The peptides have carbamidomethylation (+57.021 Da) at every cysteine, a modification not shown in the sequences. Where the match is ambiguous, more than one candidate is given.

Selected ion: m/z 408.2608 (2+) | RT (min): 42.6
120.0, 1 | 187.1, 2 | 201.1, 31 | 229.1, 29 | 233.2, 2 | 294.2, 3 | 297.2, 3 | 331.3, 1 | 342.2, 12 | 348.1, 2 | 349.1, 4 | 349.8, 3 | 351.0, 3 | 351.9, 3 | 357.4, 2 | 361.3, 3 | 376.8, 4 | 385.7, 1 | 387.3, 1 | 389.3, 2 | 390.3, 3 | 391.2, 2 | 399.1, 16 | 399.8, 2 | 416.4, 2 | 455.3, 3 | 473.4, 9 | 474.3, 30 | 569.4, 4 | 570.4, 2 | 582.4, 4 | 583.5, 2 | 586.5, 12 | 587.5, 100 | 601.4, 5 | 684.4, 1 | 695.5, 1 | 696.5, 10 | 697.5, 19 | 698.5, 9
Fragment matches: 233.2 (y2 +IT), 361.3 (y3 +K), 474.3 (y4 +L), 587.5 (y5 +I), 294.2 (y5++), 229.1 (b2 +DI), 342.2 (b3 +I), 455.3 (b4 +L), 583.5 (b5 +K), 696.5 (b6 +I), 569.4 (y5-H2O), 201.1 (a2), 399.1 (prec-H2O++)
Best candidate: DIILKIT
P(correct): 45%
Also possible: DIIIKLT (confidence 45%)
Measured neutral mass: 814.507 Da

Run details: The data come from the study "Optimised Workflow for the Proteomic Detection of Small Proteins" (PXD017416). Organism of origin: Bacillus subtilis subsp. subtilis str. 168. The protease used was trypsin. Fragmentation = CID. Fragments were measured at unit resolution, so match them within 0.5 m/z.